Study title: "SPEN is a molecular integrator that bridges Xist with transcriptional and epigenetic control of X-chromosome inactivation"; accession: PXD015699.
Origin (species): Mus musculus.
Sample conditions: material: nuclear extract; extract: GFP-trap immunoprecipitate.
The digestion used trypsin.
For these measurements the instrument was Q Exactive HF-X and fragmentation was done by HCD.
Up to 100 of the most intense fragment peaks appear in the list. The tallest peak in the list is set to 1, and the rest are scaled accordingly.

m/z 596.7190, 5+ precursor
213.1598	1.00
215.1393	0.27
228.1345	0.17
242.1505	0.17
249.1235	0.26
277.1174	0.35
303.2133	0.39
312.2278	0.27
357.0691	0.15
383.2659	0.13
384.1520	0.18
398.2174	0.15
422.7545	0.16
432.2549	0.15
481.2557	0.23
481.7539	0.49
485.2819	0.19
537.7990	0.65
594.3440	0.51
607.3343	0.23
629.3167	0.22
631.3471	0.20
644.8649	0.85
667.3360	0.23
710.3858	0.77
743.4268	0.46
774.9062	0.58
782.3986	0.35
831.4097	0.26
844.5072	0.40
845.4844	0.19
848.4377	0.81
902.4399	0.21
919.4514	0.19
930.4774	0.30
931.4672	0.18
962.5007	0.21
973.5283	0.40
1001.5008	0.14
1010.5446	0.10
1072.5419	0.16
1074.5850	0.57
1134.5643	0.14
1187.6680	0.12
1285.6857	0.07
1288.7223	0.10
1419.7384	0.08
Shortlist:
1) IVVAMAKESVNAAFEMTLTEGNKLEKR	0.99
Monoisotopic mass: 2978.5569 Da
Precursor mass error: +0.6 ppm
From protein: Enoyl-CoA hydratase, mitochondrial (Echs1, Q8BH95)
Organism: Mus musculus
Order not shown by the fragments: I1-V2, M5-A12, T19-E20, G21-L24, K26-R27
Assigned peaks: b2 (213.1598) | TL internal (215.1393) | FE-CO internal (249.1235) | FE internal (277.1174) | y2 (303.2133) | b3 (312.2278) | b4 (383.2659) | y7++ (422.7545) | y3 (432.2549) | y9++ (537.7990) | y10++ (594.3440) | b12++ (607.3343) | y11++ (644.8649) | y12++ (710.3858) | y13++ (774.9062) | y7 (844.5072) | y14++ (848.4377) | y9 (1074.5850) | y10 (1187.6680) | y11 (1288.7223)